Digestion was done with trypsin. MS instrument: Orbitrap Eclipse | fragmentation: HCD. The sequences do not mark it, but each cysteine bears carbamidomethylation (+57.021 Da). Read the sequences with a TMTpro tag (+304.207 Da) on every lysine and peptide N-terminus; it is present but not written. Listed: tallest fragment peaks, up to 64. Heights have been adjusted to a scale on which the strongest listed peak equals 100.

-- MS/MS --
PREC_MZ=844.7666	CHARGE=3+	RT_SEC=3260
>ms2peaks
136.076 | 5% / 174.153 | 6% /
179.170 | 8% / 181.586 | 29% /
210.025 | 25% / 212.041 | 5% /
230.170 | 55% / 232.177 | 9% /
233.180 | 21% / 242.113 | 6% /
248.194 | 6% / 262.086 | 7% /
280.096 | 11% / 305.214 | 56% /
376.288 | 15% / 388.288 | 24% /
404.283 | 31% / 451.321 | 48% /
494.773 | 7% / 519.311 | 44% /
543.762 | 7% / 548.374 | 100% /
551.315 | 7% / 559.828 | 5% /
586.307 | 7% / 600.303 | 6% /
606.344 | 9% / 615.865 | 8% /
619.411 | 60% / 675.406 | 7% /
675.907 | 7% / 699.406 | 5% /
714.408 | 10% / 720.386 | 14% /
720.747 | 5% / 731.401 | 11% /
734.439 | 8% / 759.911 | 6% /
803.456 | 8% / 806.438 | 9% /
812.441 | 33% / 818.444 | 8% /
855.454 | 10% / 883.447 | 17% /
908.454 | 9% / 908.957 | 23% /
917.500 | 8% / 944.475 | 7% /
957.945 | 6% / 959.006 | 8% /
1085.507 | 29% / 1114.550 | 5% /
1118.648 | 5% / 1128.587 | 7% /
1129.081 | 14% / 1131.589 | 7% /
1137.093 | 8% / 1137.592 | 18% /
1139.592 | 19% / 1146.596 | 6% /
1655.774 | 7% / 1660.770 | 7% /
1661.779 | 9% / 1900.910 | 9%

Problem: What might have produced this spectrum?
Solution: VDSNYSDKNS[Phospho]DAPK
Confidence in the match: near certain

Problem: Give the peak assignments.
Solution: y1 +K = 451.321, y2 +P = 548.374, y3 +A = 619.411, y4 +D = 734.439, b1 +V = 404.283, b2 +D = 519.311, b3 +S = 606.344, b4 +N = 720.386, b5 +Y = 883.447, b7 +SD = 1085.507, y5-H3PO4 = 803.456, y6-H3PO4 = 917.500, y7-H3PO4++ = 675.406, b11-H3PO4++ = 908.454, a1 = 376.288, a5 = 855.454, imm(Y) = 136.076, whole tag = 305.214, y7-H3PO4++ M+1 = 675.907

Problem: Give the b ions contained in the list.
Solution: b1, b2, b3, b4, b5 and b7.

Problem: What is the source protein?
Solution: Uncharacterized protein (PF3D7_0918700, Q8I2W6), residues 520 to 533.

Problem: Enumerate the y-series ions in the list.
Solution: y1, y2, y3 and y4.

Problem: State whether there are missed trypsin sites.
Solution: 1 missed, following K8.